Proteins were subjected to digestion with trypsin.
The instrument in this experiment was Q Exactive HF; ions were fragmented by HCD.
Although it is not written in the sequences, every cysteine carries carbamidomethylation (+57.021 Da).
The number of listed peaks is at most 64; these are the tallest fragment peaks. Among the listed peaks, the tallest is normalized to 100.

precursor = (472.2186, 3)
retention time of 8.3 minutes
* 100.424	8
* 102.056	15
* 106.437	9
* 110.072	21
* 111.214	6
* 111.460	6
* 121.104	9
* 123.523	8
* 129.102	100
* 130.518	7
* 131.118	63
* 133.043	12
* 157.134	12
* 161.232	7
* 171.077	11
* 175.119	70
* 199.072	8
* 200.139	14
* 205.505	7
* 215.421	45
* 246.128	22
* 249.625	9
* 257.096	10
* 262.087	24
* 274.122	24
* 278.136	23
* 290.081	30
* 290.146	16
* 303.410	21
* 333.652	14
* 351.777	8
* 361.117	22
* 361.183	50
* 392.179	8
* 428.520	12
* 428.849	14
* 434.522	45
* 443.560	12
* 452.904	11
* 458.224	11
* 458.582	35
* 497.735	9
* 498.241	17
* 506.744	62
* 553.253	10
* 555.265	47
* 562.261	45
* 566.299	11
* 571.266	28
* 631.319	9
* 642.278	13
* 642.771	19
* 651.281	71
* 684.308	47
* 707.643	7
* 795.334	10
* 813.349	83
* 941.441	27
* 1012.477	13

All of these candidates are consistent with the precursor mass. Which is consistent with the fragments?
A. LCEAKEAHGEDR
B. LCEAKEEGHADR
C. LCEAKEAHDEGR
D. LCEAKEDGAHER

B, sequence LCEAKEEGHADR. Ion matches (b and y): 10 for A, 15 for B, 10 for C and 9 for D.

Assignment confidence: 99%
Peaks accounted for:
ion	m/z
y7	813.349
y11^2+	651.281
y1	175.119
y9^2+	506.744
y3	361.183
y6	684.308
y5	555.265
y10-H2O^2+	562.261
y11^3+	434.522
internal-CE	290.081
y10^2+	571.266
y8	941.441
b2	274.122
internal-CE-CO	262.087
y5^2+	278.136
a2	246.128
internal-CEA	361.117
immonium H	110.072
y11-NH3^2+	642.771
y4	498.241
y2	290.146
immonium E	102.056
y6-H2O^2+	333.652
internal-AK	200.139
y9	1012.477
y11-H2O^2+	642.278
immonium C(cam)	133.043
internal-EAKE	458.224
y7-H2O	795.334
y4^2+	249.625
y9-H2O^2+	497.735